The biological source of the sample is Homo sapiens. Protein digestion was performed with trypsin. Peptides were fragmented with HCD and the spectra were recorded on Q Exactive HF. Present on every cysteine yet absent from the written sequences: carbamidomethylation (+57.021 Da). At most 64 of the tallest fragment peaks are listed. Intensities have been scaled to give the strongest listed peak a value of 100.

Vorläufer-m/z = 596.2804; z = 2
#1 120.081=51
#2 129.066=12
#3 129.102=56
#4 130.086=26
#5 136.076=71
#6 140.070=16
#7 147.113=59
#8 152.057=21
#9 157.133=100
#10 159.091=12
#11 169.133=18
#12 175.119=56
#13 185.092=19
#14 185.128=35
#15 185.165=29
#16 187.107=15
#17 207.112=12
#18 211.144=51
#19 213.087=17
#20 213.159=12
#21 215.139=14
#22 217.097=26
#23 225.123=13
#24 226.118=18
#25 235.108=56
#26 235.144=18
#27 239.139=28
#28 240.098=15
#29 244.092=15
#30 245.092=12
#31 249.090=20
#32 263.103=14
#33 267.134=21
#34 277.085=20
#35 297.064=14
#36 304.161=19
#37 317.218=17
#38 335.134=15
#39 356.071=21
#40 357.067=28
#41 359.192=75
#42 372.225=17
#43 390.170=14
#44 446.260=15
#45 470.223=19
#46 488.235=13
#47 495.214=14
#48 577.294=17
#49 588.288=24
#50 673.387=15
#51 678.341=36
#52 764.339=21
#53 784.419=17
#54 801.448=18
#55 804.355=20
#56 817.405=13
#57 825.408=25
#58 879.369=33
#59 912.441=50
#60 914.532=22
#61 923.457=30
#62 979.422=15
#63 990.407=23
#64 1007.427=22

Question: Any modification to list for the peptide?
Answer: None.

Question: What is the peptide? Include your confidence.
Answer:
1) ALQDFEEPDK, high

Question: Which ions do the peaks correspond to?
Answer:
ion	m/z
a2	157.133
y3	359.192
y1	147.113
y1-18	129.102
imm F	120.081
b2	185.128
y7	879.369
y1-17	130.086
y8-17	990.407
y8	1007.427
y6	764.339
y4-18	470.223
y8-18^2	495.214
y4	488.235

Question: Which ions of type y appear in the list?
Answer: y1, y3, y4, y6, y7 and y8.

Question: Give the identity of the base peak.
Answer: The peak at m/z 157.133 is a2: the first 2 residues (AL), charge 1+, minus CO.

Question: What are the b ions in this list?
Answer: b2.

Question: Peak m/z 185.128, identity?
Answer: The ion observed at m/z 185.128 is b2. It represents the first 2 residues (AL), charge 1+.